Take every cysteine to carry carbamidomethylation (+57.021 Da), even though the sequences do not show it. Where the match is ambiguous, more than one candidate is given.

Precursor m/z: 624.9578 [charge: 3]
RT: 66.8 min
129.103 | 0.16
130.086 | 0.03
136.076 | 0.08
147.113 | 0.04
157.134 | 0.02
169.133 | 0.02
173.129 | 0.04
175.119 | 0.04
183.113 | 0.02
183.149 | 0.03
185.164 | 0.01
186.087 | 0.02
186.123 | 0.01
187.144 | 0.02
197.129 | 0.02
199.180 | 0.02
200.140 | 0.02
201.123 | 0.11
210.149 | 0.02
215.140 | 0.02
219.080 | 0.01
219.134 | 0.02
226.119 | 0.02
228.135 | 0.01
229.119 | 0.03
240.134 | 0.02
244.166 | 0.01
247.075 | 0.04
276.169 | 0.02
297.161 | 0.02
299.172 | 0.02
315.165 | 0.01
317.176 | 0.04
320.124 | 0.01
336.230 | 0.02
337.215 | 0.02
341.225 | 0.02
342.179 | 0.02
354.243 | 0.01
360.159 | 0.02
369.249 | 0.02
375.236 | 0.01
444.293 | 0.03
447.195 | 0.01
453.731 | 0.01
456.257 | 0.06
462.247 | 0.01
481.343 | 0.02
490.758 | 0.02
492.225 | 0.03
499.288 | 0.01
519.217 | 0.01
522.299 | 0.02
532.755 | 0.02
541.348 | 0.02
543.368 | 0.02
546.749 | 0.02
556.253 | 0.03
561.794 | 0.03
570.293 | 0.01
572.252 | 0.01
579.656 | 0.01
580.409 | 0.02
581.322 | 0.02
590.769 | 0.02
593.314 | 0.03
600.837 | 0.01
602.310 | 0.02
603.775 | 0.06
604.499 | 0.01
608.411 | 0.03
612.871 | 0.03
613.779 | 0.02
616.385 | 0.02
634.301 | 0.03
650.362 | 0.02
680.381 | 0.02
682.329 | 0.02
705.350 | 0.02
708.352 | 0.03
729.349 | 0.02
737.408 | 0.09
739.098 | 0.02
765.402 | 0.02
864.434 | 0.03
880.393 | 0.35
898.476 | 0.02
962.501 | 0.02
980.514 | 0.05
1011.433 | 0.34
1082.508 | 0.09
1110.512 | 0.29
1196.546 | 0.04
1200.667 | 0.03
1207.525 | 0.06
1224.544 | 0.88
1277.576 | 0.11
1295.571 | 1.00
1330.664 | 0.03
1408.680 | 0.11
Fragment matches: y2 at 219.134; b3 at 341.225; b4 at 456.257; b5 at 593.314; b5++ at 297.161; b6 at 708.352; b8 at 880.393; b9 at 1011.433; b10 at 1110.512; b11 at 1224.544; b12 at 1295.571; b13 at 1408.680; y2-H2O at 201.123; y4-H2O at 447.195; b10-H2O++ at 546.749; b11-NH3 at 1207.525; b11-H2O++ at 603.775; b12-H2O at 1277.576; a2 at 157.134; a10 at 1082.508; a11 at 1196.546; internal-NA at 186.087; internal-DM-CO at 219.080; internal-DL at 229.119; internal-DM at 247.075; internal-NAI at 299.172; internal-IMD at 360.159
Call: ALRN(deam)HDGDMVNAIMDLS
Match probability: 75%
Other contenders: ALR(cit)NHDGDMVNAIMDLS, probability 20%
The doubt is over which residue is modified.
Organism: Candida albicans | Measured neutral mass: 1871.852 Da

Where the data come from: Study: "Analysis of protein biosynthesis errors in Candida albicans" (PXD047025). Taxon: Candida albicans. Sample details: strain: T0; genotype: wild type; material: cells; medium: YPD; time: exponential phase (OD 1.0-1.5). Protease: trypsin. Data were collected on Q Exactive.